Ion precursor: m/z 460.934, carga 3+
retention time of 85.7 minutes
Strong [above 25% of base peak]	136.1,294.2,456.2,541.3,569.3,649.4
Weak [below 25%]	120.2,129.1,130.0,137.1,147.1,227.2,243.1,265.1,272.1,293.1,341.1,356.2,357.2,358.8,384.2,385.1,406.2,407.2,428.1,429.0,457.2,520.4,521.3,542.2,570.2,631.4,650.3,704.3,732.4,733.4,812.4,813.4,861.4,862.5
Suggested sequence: DRIAIYELLFK
Certainty: confident
Next best: none in contention
Calculated monoisotopic mass: 1379.7813 Da; Intensity explained: 71%; Cleavages seen: 9 of 10; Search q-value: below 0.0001; Residues the ladder does not order: D1-R2
Fragment assignments: 136.1 imm Y, 456.2 b4, 569.3 b5, 294.2 y2, 649.4 y5, 147.1 y1, 812.4 y6, 407.2 y3, 520.4 y4, 457.2 b4 iso1, 129.1 y1-H2O, 570.2 b5 iso1, 861.4 b7, 272.1 b2, 385.1 b3, 732.4 b6, 521.3 y4 iso1, 120.2 imm F, 631.4 y5-H2O, 357.2 a3, 650.3 y5 iso1, 733.4 b6 iso1, 862.5 b7 iso1, 813.4 y6 iso1

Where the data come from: The material is from Xenopus laevis. Experimental condition: material: egg extract; extract: biotinylated H3.3 N-terminal tail peptide pull-down, streptavidin beads. The proteins had been digested by trypsin. For these measurements the instrument was Orbitrap Fusion and fragmentation was done by HCD. Fragment masses are of low resolution, good to about 0.5 m/z.